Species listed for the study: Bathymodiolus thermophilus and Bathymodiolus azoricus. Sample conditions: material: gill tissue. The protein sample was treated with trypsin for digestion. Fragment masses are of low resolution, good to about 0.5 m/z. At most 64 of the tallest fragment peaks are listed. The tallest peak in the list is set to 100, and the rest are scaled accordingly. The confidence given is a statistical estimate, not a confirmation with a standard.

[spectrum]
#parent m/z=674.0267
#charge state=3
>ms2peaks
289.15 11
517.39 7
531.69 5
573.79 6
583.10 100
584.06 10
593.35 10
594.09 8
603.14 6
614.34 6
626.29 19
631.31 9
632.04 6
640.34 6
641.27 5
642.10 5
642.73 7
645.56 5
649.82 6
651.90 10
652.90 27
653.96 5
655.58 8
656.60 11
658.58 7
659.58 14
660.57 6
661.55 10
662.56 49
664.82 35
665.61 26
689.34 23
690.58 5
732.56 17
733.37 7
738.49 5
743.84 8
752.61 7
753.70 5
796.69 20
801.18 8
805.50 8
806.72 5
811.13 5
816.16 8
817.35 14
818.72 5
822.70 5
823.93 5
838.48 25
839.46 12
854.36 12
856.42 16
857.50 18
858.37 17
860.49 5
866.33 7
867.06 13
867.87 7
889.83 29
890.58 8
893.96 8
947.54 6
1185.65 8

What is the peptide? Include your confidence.
EIADKIADSFIKGDIDAAK [confident, 99%]

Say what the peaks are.
289.15: y3; 517.39: y5; 689.34: y7; 817.35: y8; 583.10: y11^2+; 640.34: y12^2+; 732.56: y14^2+; 796.69: y15^2+; 854.36: y16^2+; 889.83: y17^2+; 856.42: b8; 752.61: b14^2+; 866.33: b16^2+; 614.34: y6-H2O; 838.48: b8-H2O; 1185.65: b11-H2O; 857.50: b16-H2O^2+; 593.35: b11-H2O^2+ or y17^3+; 631.31: y18^3+ or y12-H2O^2+; 839.46: b8-H2O isotope

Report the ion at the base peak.
The ion at m/z 583.10 is y11^2+, corresponding to the last 11 residues (SFIKGDIDAAK), charge 2+.

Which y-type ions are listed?
y3, y5, y7, y8, y11, y12, y14, y15, y16 and y17.

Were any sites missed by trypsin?
2, after K5 and K12.

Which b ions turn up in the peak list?
b8, b14 and b16.